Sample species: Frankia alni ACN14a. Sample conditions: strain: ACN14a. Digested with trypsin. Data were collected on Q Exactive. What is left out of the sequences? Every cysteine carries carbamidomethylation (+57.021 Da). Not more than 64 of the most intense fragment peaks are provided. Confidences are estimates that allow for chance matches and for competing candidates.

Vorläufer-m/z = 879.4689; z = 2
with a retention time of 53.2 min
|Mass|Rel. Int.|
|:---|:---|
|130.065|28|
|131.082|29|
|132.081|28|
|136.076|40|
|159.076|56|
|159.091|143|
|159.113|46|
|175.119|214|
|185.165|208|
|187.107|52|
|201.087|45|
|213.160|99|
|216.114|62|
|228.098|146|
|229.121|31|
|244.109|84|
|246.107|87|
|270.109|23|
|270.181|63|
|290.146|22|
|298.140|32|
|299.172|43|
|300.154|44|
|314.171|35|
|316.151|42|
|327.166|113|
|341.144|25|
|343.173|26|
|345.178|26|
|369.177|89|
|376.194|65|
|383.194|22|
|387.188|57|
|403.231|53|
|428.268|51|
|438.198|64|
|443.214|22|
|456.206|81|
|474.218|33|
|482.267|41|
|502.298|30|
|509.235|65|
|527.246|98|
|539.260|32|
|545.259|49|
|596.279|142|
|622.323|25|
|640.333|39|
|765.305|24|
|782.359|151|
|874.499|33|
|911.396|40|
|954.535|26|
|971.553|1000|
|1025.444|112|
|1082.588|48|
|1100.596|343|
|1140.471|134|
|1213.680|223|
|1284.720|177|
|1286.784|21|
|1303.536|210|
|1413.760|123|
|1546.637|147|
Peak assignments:
- y1 +R, 175.119
- y2 +D, 290.146
- y3 +L, 403.231
- y4 +V, 502.298
- y8, 874.499
- y9 +P, 971.553
- y10 +E, 1100.596
- y11 +L, 1213.680
- y12 +A, 1284.720
- y13 +E, 1413.760
- b2 +SA, 159.076
- b3 +S, 246.107
- b4 +V, 345.178
- b5 +E, 474.218
- b6 +A, 545.259
- y9-NH3, 954.535
- y10-H2O, 1082.588
- b3-H2O, 228.098
- b4-H2O, 327.166
- b5-H2O, 456.206
- b6-H2O, 527.246
- b7-H2O, 640.333
- a2, 131.082
- int(SV-CO), 159.113
- int(SV), 187.107
- int(EA), 201.087
- int(VE), 229.121
- int(SVE-H2O), 298.140
- int(VEA), 300.154
- int(EAL), 314.171
- int(SVE), 316.151
- int(ASVE), 387.188
- int(EALE), 443.214
Leading candidate: SASVEALEPSTALVLDR (0.99)
Mods: none | Calculated monoisotopic mass: 1756.9207 Da | Matched intensity: 60% | Backbone bonds with an ion: 12 of 16 | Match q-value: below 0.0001 | From protein: Uncharacterized protein (FRAAL5839, Q0RDJ8) | Position in protein: 129-145 | Order not fixed by the main ion series: S1-A2, S10-L13
Looks chimeric with: IVGWYDNEWGYSNR/2 at m/z 879.90, with b2 213.160, b3 270.181, y3 376.194, y4 539.260, y5 596.279, y6 782.359, y7 911.396, y8 1025.444, y9 1140.471, y10 1303.536, y12 1546.637